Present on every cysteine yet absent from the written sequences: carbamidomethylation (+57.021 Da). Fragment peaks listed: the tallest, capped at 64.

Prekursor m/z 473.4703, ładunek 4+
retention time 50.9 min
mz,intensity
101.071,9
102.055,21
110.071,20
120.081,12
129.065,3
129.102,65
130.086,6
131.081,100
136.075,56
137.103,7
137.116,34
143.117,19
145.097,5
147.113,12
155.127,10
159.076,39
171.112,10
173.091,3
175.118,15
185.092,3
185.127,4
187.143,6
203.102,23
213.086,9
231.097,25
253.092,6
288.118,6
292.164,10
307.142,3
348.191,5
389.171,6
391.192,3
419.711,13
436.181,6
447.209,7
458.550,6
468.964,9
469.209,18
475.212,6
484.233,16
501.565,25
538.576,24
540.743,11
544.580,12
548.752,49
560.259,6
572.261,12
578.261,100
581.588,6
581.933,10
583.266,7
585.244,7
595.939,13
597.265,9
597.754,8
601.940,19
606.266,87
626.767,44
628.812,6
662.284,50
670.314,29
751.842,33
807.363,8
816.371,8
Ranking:
  SATEYKN[Deamidated]EEYQRSER | 99%
Modifications: deamidation on N7
Chemical formula: C78H119N23O32
Matched intensity: 63%
Bond coverage: 11 of 14
Protein match: YTH domain-containing protein 1 (YTHDC1, Q96MU7)
Protein positions: 91-105
Protein's organism: Homo sapiens
Measured neutral mass: 1889.852 Da
Residues whose order the peaks leave open: Y10-R12, S13-E14
Peak identities: 175.118 = y1, 391.192 = y3, 419.711 = y6²⁺, 484.233 = y7²⁺, 548.752 = y8²⁺, 606.266 = y9²⁺, 670.314 = y10²⁺, 447.209 = y10³⁺, 751.842 = y11²⁺, 501.565 = y11³⁺, 816.371 = y12²⁺, 544.580 = y12³⁺, 578.261 = y13³⁺, 601.940 = y14³⁺, 159.076 = b2, 597.265 = y9-H2O²⁺, 597.754 = y9-NH3²⁺, 807.363 = y12-H2O²⁺, 131.081 = a2, 468.964 = p-H2O⁴⁺, 469.209 = p-NH3⁴⁺, 145.097 = internal-AT-CO, 173.091 = internal-AT, 203.102 = internal-TE-CO, 213.086 = internal-TE-H2O, 231.097 = internal-TE, 292.164 = internal-YK, 101.071 = Q immonium, 102.055 = E immonium, 136.075 = Y immonium

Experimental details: Sample origin: Homo sapiens. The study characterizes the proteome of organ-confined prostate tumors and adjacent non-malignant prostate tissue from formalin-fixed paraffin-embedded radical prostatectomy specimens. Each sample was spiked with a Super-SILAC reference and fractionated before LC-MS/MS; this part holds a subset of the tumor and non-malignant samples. Conditions of this sample: material: prostate tissue (FFPE radical prostatectomy); extract: whole cell protein extract, SAX fractionated; method: Super-SILAC spike-in reference, Q Exactive. The protease here was trypsin. Method used for fragmentation: HCD.